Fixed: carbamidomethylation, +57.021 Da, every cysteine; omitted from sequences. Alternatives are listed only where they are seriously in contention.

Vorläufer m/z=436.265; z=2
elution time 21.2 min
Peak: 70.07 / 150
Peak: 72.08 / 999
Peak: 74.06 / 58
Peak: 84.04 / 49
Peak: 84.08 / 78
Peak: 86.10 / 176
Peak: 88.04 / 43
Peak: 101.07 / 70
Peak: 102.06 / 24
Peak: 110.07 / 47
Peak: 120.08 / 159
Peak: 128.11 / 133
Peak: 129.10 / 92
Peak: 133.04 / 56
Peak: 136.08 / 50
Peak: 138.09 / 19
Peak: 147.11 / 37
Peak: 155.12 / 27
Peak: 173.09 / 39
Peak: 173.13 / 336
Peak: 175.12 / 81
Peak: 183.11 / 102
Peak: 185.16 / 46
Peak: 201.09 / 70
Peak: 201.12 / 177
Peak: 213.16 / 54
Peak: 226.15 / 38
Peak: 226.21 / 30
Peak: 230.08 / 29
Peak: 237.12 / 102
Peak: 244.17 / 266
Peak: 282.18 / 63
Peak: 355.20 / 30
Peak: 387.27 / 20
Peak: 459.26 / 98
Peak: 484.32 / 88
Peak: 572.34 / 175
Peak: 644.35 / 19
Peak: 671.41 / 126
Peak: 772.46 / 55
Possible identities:
  TVVPKAQ[Deamidated]K, long shot
Measured neutral mass: 870.515 Da
Ion assignments: 72.08 imm(V) | 173.13 a2 | 201.12 b2 | 572.34 y5 | 70.07 imm(P) | 671.41 y6 | 183.11 b2-H2O | 129.10 y1-H2O | 84.08 imm(K-NH3) | 201.09 int. AQ[Deamidated] | 282.18 b3-H2O | 74.06 a1 | 173.09 int. AQ[Deamidated]-CO | 226.15 int. PK | 147.11 y1

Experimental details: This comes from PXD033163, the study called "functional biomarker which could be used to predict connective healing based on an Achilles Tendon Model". The biological material was derived from Homo sapiens. Pulverized tendon solubilized in urea/NaCl/ProteaseMAX with bead disruption, reduced, alkylated, trypsin digested overnight, C18 cleanup; C18 EASY-spray nanoLC on Ultimate 3000 with Q Exactive HF, data-dependent HCD; label-free quantification. The sample: material: Achilles tendon biopsy; clinical group: acute Achilles tendon rupture; method: C18 nanoLC, Q Exactive HF, data-dependent HCD. Enzyme used for proteolysis: trypsin. Frag. method: HCD.